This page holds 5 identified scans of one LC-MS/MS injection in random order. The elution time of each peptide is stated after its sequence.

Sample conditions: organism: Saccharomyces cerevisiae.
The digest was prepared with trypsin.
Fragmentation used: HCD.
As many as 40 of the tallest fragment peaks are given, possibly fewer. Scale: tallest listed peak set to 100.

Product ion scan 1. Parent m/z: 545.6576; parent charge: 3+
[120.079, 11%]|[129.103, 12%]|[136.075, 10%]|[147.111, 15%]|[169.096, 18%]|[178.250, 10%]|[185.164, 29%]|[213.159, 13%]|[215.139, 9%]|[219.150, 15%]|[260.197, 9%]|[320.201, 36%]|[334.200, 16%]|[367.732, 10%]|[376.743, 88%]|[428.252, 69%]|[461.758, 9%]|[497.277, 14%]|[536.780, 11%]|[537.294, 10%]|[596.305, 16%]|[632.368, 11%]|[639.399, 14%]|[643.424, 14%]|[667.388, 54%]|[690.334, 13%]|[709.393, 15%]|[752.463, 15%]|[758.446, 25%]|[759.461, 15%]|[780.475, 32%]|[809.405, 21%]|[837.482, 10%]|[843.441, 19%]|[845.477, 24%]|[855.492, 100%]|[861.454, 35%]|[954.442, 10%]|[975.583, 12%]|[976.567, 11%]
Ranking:
1) RKPDGILPN[Deamidated]GLNVIK (confidence 0.95)
What each peak is: 129.103 is y1-18 | 147.111 is y1 | 260.197 is y2 | 334.200 is b6^2 | 428.252 is y8^2 | 497.277 is b4 | 596.305 is internal PN[Deamidated]GLNV | 639.399 is a6 | 643.424 is y6 | 667.388 is b6 | 758.446 is y7 | 780.475 is b7 | 855.492 is y8
RT: 78.4 min

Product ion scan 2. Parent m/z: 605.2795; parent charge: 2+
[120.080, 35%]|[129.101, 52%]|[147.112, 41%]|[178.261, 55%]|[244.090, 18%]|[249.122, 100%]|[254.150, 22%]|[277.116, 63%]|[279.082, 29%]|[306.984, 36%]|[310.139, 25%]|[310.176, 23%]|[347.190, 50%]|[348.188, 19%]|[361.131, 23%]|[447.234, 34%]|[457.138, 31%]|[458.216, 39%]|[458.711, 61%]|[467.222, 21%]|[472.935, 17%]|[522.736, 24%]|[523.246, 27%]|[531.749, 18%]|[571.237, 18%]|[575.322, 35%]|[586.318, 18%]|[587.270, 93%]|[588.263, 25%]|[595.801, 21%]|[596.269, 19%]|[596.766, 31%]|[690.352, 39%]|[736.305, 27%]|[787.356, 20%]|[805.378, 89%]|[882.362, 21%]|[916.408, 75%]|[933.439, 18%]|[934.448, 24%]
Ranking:
1) FEQN[Deamidated]DKHYK (confidence 0.99)
What each peak is: 120.080 is immonium F | 129.101 is y1-18 | 147.112 is y1 | 244.090 is internal QN[Deamidated] | 249.122 is a2 | 277.116 is b2 | 310.176 is y2 | 447.234 is y3 | 458.216 is y7-18^2 | 458.711 is y7-17^2 | 467.222 is y7^2 | 522.736 is y8-18^2 | 531.749 is y8^2 | 575.322 is y4 | 596.269 is precursor-18^2 | 596.766 is precursor-17^2 | 690.352 is y5 | 787.356 is y6-18 | 805.378 is y6 | 882.362 is b7-18 | 916.408 is y7-17 | 933.439 is y7
RT: 39.1 min

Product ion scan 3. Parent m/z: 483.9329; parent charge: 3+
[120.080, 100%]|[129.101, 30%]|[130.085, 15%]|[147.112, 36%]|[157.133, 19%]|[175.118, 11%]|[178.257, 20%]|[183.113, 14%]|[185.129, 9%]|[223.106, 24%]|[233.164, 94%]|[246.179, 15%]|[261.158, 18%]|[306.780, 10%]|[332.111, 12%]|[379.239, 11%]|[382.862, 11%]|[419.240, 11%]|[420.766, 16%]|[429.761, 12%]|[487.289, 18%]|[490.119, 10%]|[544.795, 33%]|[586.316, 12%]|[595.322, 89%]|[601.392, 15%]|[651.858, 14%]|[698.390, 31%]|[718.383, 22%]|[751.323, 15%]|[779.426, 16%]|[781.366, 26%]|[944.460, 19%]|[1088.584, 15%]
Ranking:
1) FLTN[Deamidated]DEKLEIVK (confidence 0.98)
What each peak is: 120.080 is immonium F | 129.101 is y1-18 | 130.085 is y1-17 | 147.112 is y1 | 233.164 is a2 | 246.179 is y2 | 261.158 is b2 | 332.111 is internal TN[Deamidated]D | 420.766 is y7-18^2 | 429.761 is y7^2 | 487.289 is y8^2 | 544.795 is y9^2 | 586.316 is y10-18^2 | 595.322 is y10^2 | 601.392 is y5 | 651.858 is y11^2 | 944.460 is b8-18 | 1088.584 is y9
RT: 80.9 min

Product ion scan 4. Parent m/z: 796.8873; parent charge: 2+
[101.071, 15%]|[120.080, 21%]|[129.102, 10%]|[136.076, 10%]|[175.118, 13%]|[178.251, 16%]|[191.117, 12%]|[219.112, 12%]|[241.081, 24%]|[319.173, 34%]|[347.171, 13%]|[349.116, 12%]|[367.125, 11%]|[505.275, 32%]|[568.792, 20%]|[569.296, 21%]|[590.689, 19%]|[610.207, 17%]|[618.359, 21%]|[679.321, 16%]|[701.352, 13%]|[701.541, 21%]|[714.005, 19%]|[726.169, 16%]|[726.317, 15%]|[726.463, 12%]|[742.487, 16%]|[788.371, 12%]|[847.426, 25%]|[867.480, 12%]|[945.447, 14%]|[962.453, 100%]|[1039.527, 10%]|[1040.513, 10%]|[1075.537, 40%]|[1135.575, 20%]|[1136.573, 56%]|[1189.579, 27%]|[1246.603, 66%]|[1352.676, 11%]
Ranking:
1) FAQGNIDNDLSVSGR (confidence 0.99)
What each peak is: 101.071 is immonium Q | 120.080 is immonium F | 175.118 is y1 | 191.117 is a2 | 219.112 is b2 | 319.173 is y3 | 347.171 is b3 | 505.275 is y5 | 618.359 is y6 | 679.321 is y13-17^2 | 788.371 is precursor-17^2 | 847.426 is y8 | 962.453 is y9 | 1075.537 is y10 | 1189.579 is y11 | 1246.603 is y12
RT: 73.8 min

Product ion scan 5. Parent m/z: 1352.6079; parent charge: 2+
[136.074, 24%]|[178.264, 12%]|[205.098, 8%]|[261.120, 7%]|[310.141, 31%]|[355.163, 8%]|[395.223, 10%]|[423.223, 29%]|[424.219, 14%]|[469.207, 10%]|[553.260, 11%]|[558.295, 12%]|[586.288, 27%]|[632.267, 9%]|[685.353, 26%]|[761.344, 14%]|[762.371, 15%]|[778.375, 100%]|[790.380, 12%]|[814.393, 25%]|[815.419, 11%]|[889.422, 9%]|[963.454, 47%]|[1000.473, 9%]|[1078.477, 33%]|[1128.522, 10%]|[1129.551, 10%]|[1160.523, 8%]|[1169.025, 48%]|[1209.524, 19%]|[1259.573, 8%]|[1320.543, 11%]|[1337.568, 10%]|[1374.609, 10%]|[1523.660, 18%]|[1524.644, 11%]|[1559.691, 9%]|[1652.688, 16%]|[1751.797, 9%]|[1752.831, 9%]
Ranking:
1) GFYPPDIYVEWQMN[Deamidated]GQPQENYK (confidence 0.99)
What each peak is: 136.074 is immonium Y | 205.098 is b2 | 310.141 is internal PPD | 355.163 is internal PQE | 423.223 is internal PPDI | 424.219 is y3 | 469.207 is internal PQEN | 553.260 is y4 | 586.288 is internal PPDIY | 632.267 is internal PQENY | 685.353 is internal PPDIYV | 761.344 is y6-17 | 778.375 is y6 | 790.380 is b7 | 963.454 is y8 | 1078.477 is y9 | 1160.523 is y19-17^2 | 1169.025 is y19^2 | 1209.524 is y10 | 1320.543 is y11-17 | 1337.568 is y11 | 1523.660 is y12 | 1652.688 is y13
RT: 104.4 min